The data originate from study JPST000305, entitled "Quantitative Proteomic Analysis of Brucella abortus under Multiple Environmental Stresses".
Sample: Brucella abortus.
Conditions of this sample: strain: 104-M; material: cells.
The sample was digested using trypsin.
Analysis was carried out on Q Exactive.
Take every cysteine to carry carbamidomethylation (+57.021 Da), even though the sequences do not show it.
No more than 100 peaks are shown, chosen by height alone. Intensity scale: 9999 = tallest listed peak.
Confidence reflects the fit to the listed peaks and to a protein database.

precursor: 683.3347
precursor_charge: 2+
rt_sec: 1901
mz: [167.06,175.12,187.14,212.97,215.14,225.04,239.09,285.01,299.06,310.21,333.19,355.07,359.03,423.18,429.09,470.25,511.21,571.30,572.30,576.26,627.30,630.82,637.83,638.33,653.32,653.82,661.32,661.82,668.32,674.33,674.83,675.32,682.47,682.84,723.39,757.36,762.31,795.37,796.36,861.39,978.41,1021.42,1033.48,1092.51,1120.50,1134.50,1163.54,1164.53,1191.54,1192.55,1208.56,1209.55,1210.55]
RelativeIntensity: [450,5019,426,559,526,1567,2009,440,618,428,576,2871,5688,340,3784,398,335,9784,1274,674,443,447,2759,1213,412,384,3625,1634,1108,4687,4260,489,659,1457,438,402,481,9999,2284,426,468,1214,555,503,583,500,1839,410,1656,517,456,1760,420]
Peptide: ITICVADTHSAR + a sodium ion in place of a proton (+21.982 Da) (site open)
Probability correct: 0.90
Species: Brucella abortus
Peak identities: 175.12 y1, 187.14 a2, 215.14 b2, 310.21 b3-H2O, 333.19 y3, 470.25 y4, 511.21 y9-NH3++, 571.30 y5, 572.30 y5 M+1, 576.26 y10++, 674.33 parent-H2O++, 674.83 parent-H2O++ M+1, 675.32 parent-H2O++ M+2, 762.31 y7-NH3, 795.37 b7, 861.39 y8-NH3, 1021.42 y9-NH3, 1033.48 b9, 1092.51 a10, 1120.50 b10, 1134.50 y10-NH3, 1163.54 a11, 1191.54 b11, 1192.55 b11 M+1